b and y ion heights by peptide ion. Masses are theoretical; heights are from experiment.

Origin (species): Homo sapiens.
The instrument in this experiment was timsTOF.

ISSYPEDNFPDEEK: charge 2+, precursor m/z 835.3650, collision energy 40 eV
[201.123,92] (b2)
[288.155,100] (b3)
[520.225,26] (y4)
[548.271,49] (b5)
[617.278,42] (y5)
[764.346,37] (y6)
[878.389,55] (y7)
[1219.511,67] (y10)

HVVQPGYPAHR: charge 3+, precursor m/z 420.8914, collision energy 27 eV
[336.203,23] (b3)
[383.215,28] (y3)
[463.236,15] (y8²⁺)
[464.262,23] (b4)
[480.268,100] (y4)
[618.336,28] (b6)
[643.331,19] (y5)
[700.353,20] (y6)
[781.399,24] (b7)
[797.405,19] (y7)

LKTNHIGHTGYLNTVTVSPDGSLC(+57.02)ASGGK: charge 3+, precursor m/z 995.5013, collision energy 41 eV
[568.256,69] (y12²⁺)
[579.255,80] (y6)
[668.362,76] (b12²⁺)
[707.420,54] (b6)
[775.907,42] (b14²⁺)
[825.442,26] (b15²⁺)
[836.393,94] (y9)
[875.965,59] (b16²⁺)
[901.500,35] (b8)
[925.500,100] (b17²⁺)
[969.016,47] (b18²⁺)
[1002.548,38] (b9)
[1017.542,42] (b19²⁺)
[1042.502,34] (y21²⁺)
[1048.473,7] (y11)
[1135.505,82] (y12)
[1139.542,47] (y23²⁺)

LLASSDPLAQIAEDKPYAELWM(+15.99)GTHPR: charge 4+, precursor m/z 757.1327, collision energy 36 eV
[272.172,49] (y2)
[385.245,43] (b4)
[450.711,100] (y7²⁺)
[587.304,74] (b6)
[684.356,81] (b7)
[714.335,31] (y6)
[737.351,63] (y12²⁺)
[801.398,50] (y13²⁺)
[900.414,44] (y7)
[958.952,47] (y16²⁺)
[1007.012,42] (b19²⁺)
[1015.494,61] (y17²⁺)
[1079.523,59] (y18²⁺)
[1115.042,42] (y19²⁺)
[1142.541,49] (y9)
[1171.583,51] (y20²⁺)
[1220.110,36] (y21²⁺)

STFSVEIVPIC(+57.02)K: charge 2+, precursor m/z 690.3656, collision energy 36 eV
[307.143,32] (y2)
[336.155,29] (b3)
[420.228,19] (y3)
[423.187,21] (b4)
[517.280,100] (y4)
[616.349,7] (y5)
[651.298,25] (b6)
[729.433,30] (y6)
[764.383,15] (b7)
[858.475,31] (y7)
[863.451,18] (b8)
[957.544,16] (y8)
[1044.576,10] (y9)
[1191.644,5] (y10)

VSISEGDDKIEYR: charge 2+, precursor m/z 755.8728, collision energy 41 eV
[300.192,18] (b3)
[338.182,70] (y2)
[387.224,33] (b4)
[467.225,65] (y3)
[516.266,28] (b5)
[573.288,5] (b6)
[580.309,60] (y4)
[688.315,30] (b7)
[708.404,73] (y5)
[803.342,12] (b8)
[823.431,59] (y6)
[931.437,13] (b9)
[938.458,35] (y7)
[995.479,92] (y8)
[1044.521,8] (b10)
[1124.522,37] (y9)
[1173.563,2] (b11)
[1211.554,100] (y10)
[1324.638,23] (y11)
[1336.627,12] (b12)
[1411.670,21] (y12)